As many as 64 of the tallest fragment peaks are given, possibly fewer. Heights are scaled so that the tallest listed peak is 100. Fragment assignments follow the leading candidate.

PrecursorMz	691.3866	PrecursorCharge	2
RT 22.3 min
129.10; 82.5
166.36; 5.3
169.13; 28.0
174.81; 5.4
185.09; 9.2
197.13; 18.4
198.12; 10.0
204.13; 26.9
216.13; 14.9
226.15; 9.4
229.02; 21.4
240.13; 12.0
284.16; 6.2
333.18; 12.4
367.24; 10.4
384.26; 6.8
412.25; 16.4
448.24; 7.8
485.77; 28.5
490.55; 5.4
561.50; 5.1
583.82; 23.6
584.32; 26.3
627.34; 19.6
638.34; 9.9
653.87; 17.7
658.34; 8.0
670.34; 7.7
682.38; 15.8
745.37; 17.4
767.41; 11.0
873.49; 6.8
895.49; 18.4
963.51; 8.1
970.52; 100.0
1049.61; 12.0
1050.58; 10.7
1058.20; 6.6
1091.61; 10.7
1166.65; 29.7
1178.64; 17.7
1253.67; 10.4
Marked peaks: 204.13 -> y(2) | 333.18 -> y(3) | 658.34 -> y(6) | 745.37 -> y(7) | 970.52 -> y(9) | 485.77 -> y(9)^2 | 1166.65 -> y(11) | 583.82 -> y(11)^2 | 1253.67 -> y(12) | 627.34 -> y(12)^2 | 216.13 -> b(2) | 412.25 -> b(4) | 1049.61 -> b(10) | 1178.64 -> b(11) | 653.87 -> b(12)^2 | 198.12 -> b(2)-H2O | 384.26 -> a(4) | 682.38 -> precursor-H2O^2 | 169.13 -> int PV-CO | 185.09 -> int SP | 197.13 -> int PV | 226.15 -> int PK | 284.16 -> int SPV | 584.32 -> y(11)^2 isotope
Peptide: KSPVPKSPVEEKG
ID confidence: secure, 99%
Molecular formula: C61H104N16O20; Calculated mass: 1380.7613 Da; Error: -1.9 ppm; Matched intensity: 66%; Bonds covered: 8 of 12; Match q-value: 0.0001; Observed mass: 1380.759 Da; Order taken from the database: P3-V4, P5-K6, P8-E10

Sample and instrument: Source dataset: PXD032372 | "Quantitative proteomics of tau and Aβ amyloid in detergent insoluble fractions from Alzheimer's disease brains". The sample under study is from Homo sapiens. Recorded for this sample: material: frontal cortex; clinical group: Alzheimer's disease. Proteins were digested with Lys-N. Measured on Orbitrap Eclipse (HCD).